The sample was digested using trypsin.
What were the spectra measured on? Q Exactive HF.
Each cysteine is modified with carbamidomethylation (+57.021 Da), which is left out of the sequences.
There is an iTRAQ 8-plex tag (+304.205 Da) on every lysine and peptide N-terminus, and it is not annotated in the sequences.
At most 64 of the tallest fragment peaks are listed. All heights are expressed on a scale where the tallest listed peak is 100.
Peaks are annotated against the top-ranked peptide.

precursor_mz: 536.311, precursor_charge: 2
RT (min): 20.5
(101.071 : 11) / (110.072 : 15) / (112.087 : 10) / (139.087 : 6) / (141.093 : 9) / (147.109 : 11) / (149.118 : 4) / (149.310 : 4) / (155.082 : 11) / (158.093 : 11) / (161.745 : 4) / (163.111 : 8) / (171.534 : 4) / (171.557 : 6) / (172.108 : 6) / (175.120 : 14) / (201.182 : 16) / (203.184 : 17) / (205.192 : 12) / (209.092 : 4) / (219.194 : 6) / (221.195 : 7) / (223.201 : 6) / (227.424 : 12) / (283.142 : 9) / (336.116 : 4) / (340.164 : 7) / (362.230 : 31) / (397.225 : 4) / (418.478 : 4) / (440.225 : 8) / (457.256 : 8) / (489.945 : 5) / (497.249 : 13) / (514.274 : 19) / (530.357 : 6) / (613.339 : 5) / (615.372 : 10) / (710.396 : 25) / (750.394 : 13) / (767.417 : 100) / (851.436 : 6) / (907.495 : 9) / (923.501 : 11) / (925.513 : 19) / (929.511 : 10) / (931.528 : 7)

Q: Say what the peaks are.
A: 175.120 y1 | 457.256 y4 | 514.274 y5 | 613.339 y6 | 710.396 y7 | 362.230 b1 | 615.372 b4 | 158.093 y1-NH3 | 440.225 y4-NH3 | 497.249 y5-NH3 | 530.357 a3 | 283.142 internal-GPQ | 340.164 internal-GPQG | 101.071 imm(Q) | 112.087 imm(R-NH3)

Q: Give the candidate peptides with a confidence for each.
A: GPVGPQGR, 98%

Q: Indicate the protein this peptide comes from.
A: Collagen IV NC1 domain-containing protein (A0A8C2P3Z8), residues 1401 to 1408 (not unique: other genes encoding it, 1).

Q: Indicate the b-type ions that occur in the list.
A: b1 and b4.

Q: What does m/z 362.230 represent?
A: That's b1 at m/z 362.230, in other words the first residue (G), charge 1+.

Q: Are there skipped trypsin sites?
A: None were missed.